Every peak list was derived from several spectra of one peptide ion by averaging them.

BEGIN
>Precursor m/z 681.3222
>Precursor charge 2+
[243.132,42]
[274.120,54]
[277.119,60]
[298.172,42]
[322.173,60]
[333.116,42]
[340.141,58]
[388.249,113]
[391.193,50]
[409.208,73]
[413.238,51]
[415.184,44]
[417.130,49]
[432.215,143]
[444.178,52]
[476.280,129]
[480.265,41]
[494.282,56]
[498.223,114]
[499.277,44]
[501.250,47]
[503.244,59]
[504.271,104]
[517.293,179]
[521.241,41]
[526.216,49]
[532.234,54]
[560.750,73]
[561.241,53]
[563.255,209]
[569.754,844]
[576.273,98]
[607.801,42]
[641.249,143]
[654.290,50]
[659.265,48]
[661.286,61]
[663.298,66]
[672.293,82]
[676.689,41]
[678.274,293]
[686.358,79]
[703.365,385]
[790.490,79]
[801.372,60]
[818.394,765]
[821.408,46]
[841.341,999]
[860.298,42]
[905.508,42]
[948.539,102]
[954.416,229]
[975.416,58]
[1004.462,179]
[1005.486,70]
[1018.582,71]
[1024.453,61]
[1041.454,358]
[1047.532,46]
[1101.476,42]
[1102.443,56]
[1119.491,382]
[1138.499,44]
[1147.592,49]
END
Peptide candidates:
1. ELDWDWEQIK, probability 99%
Modified residues: none
Elemental formula: C63H88N14O20
Bond coverage: 7 of 9
Peak assignments:
y3: 388.249
y4: 517.293
y5: 703.365
y6: 818.394
y7: 1004.462
y8: 1119.491
b2: 243.132
b5: 659.265
b8: 1102.443
y4-H2O: 499.277
y5-NH3: 686.358
y6-NH3: 801.372
y8-H2O: 1101.476
y9-H2O^2+: 607.801
b3-H2O: 340.141
b4-H2O: 526.216
b5-H2O: 641.249
prec-H2O^2+: 672.293
internal DWD: 417.130
internal WEQ: 444.178

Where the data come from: The sample is from Zea mays. The spectra were recorded with CID fragmentation.